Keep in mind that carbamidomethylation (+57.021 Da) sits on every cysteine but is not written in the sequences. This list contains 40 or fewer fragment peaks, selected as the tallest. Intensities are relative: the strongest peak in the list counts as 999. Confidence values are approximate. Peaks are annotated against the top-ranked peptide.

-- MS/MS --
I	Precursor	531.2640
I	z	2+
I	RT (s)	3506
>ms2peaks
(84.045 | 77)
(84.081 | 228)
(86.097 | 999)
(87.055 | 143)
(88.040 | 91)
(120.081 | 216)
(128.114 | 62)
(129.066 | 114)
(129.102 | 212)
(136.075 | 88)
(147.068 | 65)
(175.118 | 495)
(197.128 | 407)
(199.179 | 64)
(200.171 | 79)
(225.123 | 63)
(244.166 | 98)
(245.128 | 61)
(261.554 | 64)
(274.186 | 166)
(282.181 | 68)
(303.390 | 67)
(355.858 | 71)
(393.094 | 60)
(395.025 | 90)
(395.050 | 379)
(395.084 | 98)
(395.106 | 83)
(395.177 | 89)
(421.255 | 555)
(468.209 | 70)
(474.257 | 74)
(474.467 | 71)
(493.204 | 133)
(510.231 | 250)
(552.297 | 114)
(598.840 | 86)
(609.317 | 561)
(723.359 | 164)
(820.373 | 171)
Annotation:
- a1, 84.045
- Imm-L/I, 86.097
- Imm-N, 87.055
- Imm-F, 120.081
- y1, 175.118
- a2, 197.128
- b2, 225.123
- y2, 274.186
- y3, 421.255
- b5-17, 493.204
- b5, 510.231
- y4, 552.297
- y5, 609.317
- y6, 723.359
- y7-17, 820.373
Candidate: (-17.03)-QINNGMFVR
Probability: 0.99
Theoretical neutral mass: 1060.5124 Da
Bond coverage: 7 of 8
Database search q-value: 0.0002
Order not shown by the fragments: Q1-I2

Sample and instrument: The sample was obtained from Schistosoma mansoni. Recorded for this sample: material: esophageal fragment of adult worm; time: adult, 45 days after mouse infection. The protein sample was treated with trypsin for digestion. For these measurements the instrument was Q Exactive HF.